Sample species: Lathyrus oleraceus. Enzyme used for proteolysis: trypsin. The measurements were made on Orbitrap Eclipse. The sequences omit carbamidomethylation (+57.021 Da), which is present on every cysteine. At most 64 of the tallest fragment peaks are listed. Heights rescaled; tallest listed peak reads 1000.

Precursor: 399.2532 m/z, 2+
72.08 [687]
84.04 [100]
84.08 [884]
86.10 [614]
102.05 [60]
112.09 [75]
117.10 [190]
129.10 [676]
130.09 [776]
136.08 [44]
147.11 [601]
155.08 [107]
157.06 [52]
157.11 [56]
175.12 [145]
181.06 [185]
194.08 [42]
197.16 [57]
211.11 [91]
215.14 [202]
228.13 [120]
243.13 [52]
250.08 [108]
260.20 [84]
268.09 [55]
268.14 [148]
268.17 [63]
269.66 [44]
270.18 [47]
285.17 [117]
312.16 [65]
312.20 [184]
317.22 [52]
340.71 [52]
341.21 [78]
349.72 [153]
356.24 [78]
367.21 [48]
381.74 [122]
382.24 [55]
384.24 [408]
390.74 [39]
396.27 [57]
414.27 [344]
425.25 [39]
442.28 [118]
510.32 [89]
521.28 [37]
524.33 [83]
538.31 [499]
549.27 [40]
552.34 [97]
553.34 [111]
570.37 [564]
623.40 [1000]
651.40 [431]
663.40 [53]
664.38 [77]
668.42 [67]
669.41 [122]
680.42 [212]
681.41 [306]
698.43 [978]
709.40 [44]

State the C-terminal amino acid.
Lysine, written K.

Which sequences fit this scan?
- VQRPGLK [99%]

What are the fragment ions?
72.08 = imm(V); 84.04 = imm(Q-NH3); 84.08 = imm(K-NH3); 86.10 = imm(L/I); 112.09 = imm(R-NH3); 129.10 = y1-H2O; 130.09 = y1-NH3; 147.11 = y1; 155.08 = int(PG); 211.11 = b2-NH3; 228.13 = b2; 260.20 = y2; 268.17 = int(PGL); 269.66 = b5++; 285.17 = int(QR); 317.22 = y3; 341.21 = y6-NH3++; 349.72 = y6++; 356.24 = a3; 367.21 = b3-NH3; 384.24 = b3; 390.74 = precursor-NH3++; 414.27 = y4; 510.32 = a5; 538.31 = b5; 553.34 = y5-NH3; 570.37 = y5; 623.40 = a6; 651.40 = b6; 681.41 = y6-NH3; 698.43 = y6

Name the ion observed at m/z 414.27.
Peak at m/z 414.27, assigned y4: the last 4 residues (PGLK), charge 1+.

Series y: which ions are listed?
y1, y2, y3, y4, y5 and y6.

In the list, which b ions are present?
b2, b3, b5 and b6.

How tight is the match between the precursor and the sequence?
Taking 399.2532 as the calculated m/z, the error equals -0.1 ppm.